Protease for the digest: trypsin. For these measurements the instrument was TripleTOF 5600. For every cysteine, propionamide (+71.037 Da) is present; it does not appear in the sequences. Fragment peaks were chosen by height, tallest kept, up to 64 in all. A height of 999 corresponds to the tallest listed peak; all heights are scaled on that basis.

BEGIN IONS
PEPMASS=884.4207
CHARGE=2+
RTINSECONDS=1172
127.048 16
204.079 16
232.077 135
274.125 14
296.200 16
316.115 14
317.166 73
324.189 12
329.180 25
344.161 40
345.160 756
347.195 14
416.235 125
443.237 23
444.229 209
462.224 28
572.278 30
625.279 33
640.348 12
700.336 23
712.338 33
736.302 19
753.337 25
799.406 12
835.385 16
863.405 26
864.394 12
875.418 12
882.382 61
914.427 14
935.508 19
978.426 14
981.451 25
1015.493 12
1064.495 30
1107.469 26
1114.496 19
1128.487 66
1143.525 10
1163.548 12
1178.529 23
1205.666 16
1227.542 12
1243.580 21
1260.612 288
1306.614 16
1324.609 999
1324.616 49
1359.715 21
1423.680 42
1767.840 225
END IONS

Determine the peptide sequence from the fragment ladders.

The neutral mass of the precursor (m/z 884.4207, 2+) is 1766.827 Da.

From the C-terminus, the y series, with water plus one proton (19.018) as its origin:
y? 347.195: +328.177 = a gap, not read here
y? 462.224: +115.029 = D
y? 625.279: +163.055 = Y
y? 753.337: +128.058 = Q
y? 882.382: +129.045 = E
y? 981.451: +99.069 = V
y? 1128.487: +147.036 = M(+15.99)
y? 1227.542: +99.055 = V
y? 1324.609: +97.067 = P
y? 1423.680: +99.071 = V
Step from the final y ion to the whole peptide (MH+): 344.15 = a gap, not read here

Take a proton (1.007) as the start and read the b series from the N-terminus:
b2 232.077: +231.070 = possibly C(+71.04) + G
b3 345.160: +113.083 = L/I
b4 444.229: +99.069 = V
b6 640.348: +196.119 = possibly P + V
b? 1015.493: +375.145 = a gap, not read here
b? 1306.614: +291.121 = possibly Q + Y

So far the sequence reads (231.070 Da)LVPVM(+15.99)VEQYD(328.177 Da), with masses in place of the unread parts. L = Leu or Ile.

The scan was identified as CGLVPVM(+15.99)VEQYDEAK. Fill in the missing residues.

231.070 Da is C(+71.04)G, whose residues add up to 231.068.
328.177 Da is EAK, whose residues add up to 328.175.
Peptide mass: 1766.822 Da (calculated).

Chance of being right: 0.99
Matched peaks:
a2: 204.079
b2: 232.077
internal-DEA: 316.115
a3: 317.166
y3-H2O: 329.180
internal-PVM(+15.99): 344.161
b3: 345.160
y3: 347.195
a4: 416.235
b4: 444.229
y4: 462.224
internal-PVM(+15.99)VE: 572.278
y5: 625.279
b6: 640.348
internal-PVM(+15.99)VEQ: 700.336
y12^2: 712.338
y6-NH3: 736.302
y6: 753.337
precursor-H2O^2: 875.418
y7: 882.382
y8: 981.451
b9: 1015.493
y9-CH4SO: 1064.495
y9: 1128.487
y10: 1227.542
y11-CH4SO: 1260.612
b11: 1306.614
y11: 1324.609
y12: 1423.680